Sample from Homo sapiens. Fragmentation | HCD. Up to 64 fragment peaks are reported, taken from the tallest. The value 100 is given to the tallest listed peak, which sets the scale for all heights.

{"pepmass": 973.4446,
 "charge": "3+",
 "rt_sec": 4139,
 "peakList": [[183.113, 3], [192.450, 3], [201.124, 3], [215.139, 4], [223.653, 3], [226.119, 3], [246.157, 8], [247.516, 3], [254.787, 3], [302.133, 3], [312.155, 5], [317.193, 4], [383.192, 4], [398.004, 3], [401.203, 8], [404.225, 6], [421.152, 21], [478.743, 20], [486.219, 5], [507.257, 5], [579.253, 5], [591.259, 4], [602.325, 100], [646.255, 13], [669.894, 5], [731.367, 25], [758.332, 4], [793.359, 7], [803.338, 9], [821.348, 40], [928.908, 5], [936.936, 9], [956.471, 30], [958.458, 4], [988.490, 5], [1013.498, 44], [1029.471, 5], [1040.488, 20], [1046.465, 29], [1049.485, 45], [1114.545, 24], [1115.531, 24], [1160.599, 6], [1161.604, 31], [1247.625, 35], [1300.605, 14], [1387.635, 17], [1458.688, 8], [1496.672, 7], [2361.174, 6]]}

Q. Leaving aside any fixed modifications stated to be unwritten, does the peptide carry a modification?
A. Yes, the peptide is modified: carbamidomethylation on C6 and deamidation on Q18.

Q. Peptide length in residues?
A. Residue count: 29.

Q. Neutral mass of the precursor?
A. Multiplying (m/z − 1.00728) by 3 gives a neutral mass of 2917.312 Da.

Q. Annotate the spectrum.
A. 246.16 = y2+; 317.19 = y3+; 404.23 = y4+; 602.33 = y6+; 731.37 = y7+; 956.47 = y9+; 478.74 = y9++; 1013.50 = y10+; 507.26 = y10++; 1114.55 = y11+; 1300.61 = y13+; 1387.64 = y14+; 1458.69 = y15+; 936.94 = y19++; 1049.49 = y22++; 201.12 = b2+; 401.20 = b4+; 821.35 = b7+; 1046.47 = b10+; 1040.49 = y22-H2O++; 183.11 = b2-H2O+; 312.16 = b3-H2O+; 383.19 = b4-H2O+; 803.34 = b7-H2O+; 793.36 = a7+; 226.12 = int(PQ); 302.13 = int(TEA); 421.15 = int(PC(cam)Y); 486.22 = int(PSTEA)

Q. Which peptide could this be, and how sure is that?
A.
  VTEAPC(cam)YPGAPSTEASGQ(deam)TGPQEPTSARA, probability 99%

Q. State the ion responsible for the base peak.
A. The peak at m/z 602.325 is assigned to y6+, which represents the last 6 residues (PTSARA), charge 1+.

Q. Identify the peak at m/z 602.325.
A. m/z 602.325 represents y6+, namely the last 6 residues (PTSARA), charge 1+.

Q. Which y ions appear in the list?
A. y2, y3, y4, y6, y7, y9, y10, y11, y13, y14, y15, y19 and y22.